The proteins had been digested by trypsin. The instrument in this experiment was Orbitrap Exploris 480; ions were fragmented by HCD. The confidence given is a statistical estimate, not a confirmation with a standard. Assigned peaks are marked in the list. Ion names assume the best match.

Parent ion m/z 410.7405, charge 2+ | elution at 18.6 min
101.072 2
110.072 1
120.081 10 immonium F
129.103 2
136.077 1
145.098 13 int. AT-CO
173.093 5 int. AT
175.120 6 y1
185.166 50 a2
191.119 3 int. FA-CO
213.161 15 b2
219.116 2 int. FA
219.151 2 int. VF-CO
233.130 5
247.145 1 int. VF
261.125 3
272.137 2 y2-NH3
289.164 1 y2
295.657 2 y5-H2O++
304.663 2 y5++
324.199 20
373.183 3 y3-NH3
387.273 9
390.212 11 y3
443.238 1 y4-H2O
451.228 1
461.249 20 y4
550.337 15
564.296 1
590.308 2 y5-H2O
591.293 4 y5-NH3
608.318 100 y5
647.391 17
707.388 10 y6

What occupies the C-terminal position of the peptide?
Arginine, symbol R.

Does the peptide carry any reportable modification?
None.

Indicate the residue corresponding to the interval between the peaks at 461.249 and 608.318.
With a residue mass of 147.068, phenylalanine (F) matches the gap of 147.069.

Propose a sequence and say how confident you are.
LVFATNR 0.99

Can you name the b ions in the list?
b2.

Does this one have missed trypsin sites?
Zero missed sites.